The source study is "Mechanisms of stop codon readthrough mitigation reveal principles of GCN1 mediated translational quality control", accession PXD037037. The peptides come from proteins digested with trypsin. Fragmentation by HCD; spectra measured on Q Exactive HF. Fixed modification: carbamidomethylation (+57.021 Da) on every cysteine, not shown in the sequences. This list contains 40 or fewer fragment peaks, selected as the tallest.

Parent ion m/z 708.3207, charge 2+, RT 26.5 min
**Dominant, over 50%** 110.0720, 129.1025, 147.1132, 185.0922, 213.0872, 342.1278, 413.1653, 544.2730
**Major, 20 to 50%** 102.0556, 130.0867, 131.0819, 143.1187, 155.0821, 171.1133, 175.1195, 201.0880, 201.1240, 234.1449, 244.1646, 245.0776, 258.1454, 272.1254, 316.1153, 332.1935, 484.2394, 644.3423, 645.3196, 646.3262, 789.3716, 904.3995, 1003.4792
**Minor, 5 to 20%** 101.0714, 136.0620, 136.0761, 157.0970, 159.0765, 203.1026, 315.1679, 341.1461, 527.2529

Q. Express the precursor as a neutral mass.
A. In daltons, 1414.627, from (m/z − 1.00728) × 2.

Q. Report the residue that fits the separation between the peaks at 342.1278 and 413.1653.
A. Subtraction gives 71.0375, which matches the residue mass of alanine (A) (71.0371).

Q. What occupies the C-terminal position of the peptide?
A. The residue is lysine (K).

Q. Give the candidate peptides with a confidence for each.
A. PDEAVDGSTPDQGK (prob. 99%)

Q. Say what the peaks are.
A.
y1-H2O	129.1025
b2	213.0872
y5	544.2730
y1	147.1132
b4	413.1653
b3	342.1278
a2	185.0922
y1-NH3	130.0867
y9	904.3995
imm(E)	102.0556
y8	789.3716
int(DEA)	316.1153
int(AV)	171.1133
y10	1003.4792
int(EA)	201.0880
y3	332.1935
int(AV-CO)	143.1187
int(DE)	245.0776
int(VDG)	272.1254
y6	645.3196
y3-NH3	315.1679
y5-NH3	527.2529
int(PDQ)	341.1461
imm(Q)	101.0714